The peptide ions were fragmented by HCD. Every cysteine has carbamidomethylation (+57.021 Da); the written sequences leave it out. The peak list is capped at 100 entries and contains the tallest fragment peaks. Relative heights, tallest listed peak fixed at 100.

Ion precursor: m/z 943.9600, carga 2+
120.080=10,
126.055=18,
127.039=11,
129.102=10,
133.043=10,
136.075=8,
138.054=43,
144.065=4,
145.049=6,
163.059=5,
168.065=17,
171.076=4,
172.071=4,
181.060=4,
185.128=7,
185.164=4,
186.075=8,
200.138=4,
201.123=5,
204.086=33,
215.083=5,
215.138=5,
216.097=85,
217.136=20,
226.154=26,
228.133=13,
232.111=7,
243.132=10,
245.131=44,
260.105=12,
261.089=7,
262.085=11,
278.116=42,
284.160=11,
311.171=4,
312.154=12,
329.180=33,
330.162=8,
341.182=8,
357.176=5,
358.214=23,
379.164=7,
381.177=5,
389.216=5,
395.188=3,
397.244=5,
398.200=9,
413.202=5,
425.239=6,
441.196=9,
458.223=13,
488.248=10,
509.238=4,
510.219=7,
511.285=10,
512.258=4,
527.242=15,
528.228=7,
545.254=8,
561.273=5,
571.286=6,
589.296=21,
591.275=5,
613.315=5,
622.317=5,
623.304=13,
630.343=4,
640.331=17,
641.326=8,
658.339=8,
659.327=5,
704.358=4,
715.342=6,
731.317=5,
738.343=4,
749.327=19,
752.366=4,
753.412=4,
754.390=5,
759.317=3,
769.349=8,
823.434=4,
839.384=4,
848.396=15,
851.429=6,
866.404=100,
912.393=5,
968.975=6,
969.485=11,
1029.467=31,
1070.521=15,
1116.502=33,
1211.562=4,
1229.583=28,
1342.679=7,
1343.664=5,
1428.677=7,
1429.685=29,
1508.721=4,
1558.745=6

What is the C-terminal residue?
Valine, written V.

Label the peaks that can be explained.
278.12  y2 +CV
379.16  y3 +T
769.35  y6 +KDF
866.40  y7 +P
1029.47  y8 +Y
1116.50  y9 +S
1229.58  y10 +L
1342.68  y11 +I
1429.69  y12 +S
1558.75  y13 +E
216.10  b2 +TN
329.18  b3 +L
458.22  b4 +E
545.25  b5 +S
658.34  b6 +I
260.11  y2-H2O
848.40  y7-H2O
1211.56  y10-H2O
311.17  b3-H2O
312.15  b3-NH3
441.20  b4-NH3
527.24  b5-H2O
528.23  b5-NH3
640.33  b6-H2O
753.41  b7-H2O
754.39  b7-NH3
1343.66  b12-H2O
630.34  a6
200.14  NL-CO internal
201.12  SI internal
215.14  LE-CO internal
226.15  PK internal
228.13  NL internal
243.13  LE internal
262.09  TC internal
330.16  LES internal
341.18  PKD internal
357.18  NLE internal
389.22  YPK internal
488.25  PKDF internal
589.30  PKDFT internal
749.33  PKDFTC internal
120.08  immonium F
133.04  immonium C(cam)
136.08  immonium Y

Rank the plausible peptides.
- TNLESILSYPKDFTCV (0.99)

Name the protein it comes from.
Plasma protease C1 inhibitor (SERPING1, P05155), residues 191 to 206.

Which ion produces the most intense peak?
The peak at m/z 866.404 is assigned to y7, which represents the last 7 residues (PKDFTCV), charge 1+.

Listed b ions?
b2, b3, b4, b5 and b6.

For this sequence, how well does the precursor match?
Taking 943.9639 as the calculated m/z, the error equals -4.1 ppm.